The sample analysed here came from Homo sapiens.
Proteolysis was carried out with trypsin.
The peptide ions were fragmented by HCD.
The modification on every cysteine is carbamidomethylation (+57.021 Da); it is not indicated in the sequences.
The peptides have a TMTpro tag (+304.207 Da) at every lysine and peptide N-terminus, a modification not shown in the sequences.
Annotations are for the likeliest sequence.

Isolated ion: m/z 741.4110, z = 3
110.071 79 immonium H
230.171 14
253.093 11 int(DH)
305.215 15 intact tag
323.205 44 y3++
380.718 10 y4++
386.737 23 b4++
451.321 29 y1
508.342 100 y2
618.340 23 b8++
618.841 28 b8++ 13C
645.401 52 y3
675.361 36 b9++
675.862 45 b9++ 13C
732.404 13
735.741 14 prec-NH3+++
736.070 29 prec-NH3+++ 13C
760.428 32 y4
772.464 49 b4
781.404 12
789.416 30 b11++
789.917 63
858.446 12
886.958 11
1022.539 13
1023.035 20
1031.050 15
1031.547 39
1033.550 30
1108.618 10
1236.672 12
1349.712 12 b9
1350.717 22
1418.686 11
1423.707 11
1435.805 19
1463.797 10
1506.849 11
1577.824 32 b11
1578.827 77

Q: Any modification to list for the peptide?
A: Modifications to report: none.

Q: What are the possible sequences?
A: VRPDYTAQNLDHGK
Estimated confidence: 0.99

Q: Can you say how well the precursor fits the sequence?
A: The calculated m/z equals 741.4106; accordingly, the error equals +0.5 ppm.

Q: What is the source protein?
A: Small ribosomal subunit protein mS34 (MRPS34, P82930), residues 100 to 113.